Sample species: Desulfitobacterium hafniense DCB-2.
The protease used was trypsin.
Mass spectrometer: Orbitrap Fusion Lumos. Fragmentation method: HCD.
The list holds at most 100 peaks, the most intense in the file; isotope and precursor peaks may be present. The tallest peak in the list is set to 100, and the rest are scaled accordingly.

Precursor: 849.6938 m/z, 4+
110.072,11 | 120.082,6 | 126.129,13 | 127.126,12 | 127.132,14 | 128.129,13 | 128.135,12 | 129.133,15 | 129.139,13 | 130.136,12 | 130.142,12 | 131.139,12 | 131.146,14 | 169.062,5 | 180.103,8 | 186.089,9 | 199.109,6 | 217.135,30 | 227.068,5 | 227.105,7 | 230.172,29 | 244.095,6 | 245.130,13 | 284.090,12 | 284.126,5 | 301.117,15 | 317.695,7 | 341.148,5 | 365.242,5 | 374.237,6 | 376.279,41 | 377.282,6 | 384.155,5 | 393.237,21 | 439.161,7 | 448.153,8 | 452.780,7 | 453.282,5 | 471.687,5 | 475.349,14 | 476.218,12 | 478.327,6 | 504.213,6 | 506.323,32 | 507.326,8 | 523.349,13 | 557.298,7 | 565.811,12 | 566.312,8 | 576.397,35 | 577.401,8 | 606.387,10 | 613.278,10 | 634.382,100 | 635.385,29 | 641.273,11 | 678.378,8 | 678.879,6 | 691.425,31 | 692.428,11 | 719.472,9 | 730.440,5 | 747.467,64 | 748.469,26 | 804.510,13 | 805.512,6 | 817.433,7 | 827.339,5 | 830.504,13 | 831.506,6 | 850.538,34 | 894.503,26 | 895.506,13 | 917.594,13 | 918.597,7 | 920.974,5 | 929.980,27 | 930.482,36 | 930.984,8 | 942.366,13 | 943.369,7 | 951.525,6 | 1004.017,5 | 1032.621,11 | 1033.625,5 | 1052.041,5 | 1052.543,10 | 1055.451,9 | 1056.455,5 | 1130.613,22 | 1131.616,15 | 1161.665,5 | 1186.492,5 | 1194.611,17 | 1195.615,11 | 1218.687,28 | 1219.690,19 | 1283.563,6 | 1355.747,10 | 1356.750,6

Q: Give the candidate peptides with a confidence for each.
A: (+229.16)-YLQLM(+15.99)GQDVPFPEGGYHGEDLIDTVK(+229.16) (99%)

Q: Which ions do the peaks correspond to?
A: 110.072 is imm H, 120.082 is imm F, 126.129 is tag reporter, 127.126 is tag reporter, 127.132 is tag reporter, 128.129 is tag reporter, 128.135 is tag reporter, 129.133 is tag reporter, 129.139 is tag reporter, 130.136 is tag reporter, 130.142 is tag reporter, 131.139 is tag reporter, 131.146 is tag reporter, 186.089 is GQ internal, 199.109 is PE-CO internal, 217.135 is PF-CO internal, 227.105 is PE internal, 230.172 is intact tag, 244.095 is QD internal, 245.130 is PF internal, 284.126 is PEG internal, 301.117 is GQD internal, 341.148 is PEGG internal, 365.242 is a1+, 376.279 is y1+, 377.282 is y1+ isotope, 393.237 is b1+, 439.161 is HGED internal, 448.153 is M(+15.99)GQD internal, 475.349 is y2+, 478.327 is a2+, 504.213 is PEGGY internal, 506.323 is b2+, 507.326 is b2+ isotope, 576.397 is y3+, 577.401 is y3+ isotope, 606.387 is a3+, 634.382 is b3+, 635.385 is b3+ isotope, 641.273 is PEGGYH internal, 678.378 is y10++, 678.879 is y10++ isotope, 691.425 is y4+, 692.428 is y4+ isotope, 719.472 is a4+, 730.440 is b4-NH3+, 747.467 is b4+, 748.469 is b4+ isotope, 804.510 is y5+, 805.512 is y5+ isotope, 830.504 is b5-CH4SO+, 831.506 is b5-CH4SO+ isotope, 894.503 is b5+, 895.506 is b5+ isotope, 917.594 is y6+, 918.597 is y6+ isotope, 920.974 is y15-H2O++, 929.980 is y15++, 930.482 is y15++ isotope, 930.984 is y15++ 2nd isotope, 951.525 is b6+, 1032.621 is y7+, 1033.625 is y7+ isotope, 1052.041 is y17++, 1052.543 is y17++ isotope, 1130.613 is b8-CH4SO+, 1131.616 is b8-CH4SO+ isotope, 1161.665 is y8+, 1194.611 is b8+, 1195.615 is b8+ isotope, 1218.687 is y9+, 1219.690 is y9+ isotope, 1355.747 is y10+, 1356.750 is y10+ isotope

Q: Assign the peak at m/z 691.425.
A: Ion: y4+. m/z: 691.425. Corresponds to the last 4 residues (DTVK), charge 1+.

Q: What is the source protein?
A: Arginine--tRNA ligase (argS, B8FZ89), residues 190 to 215.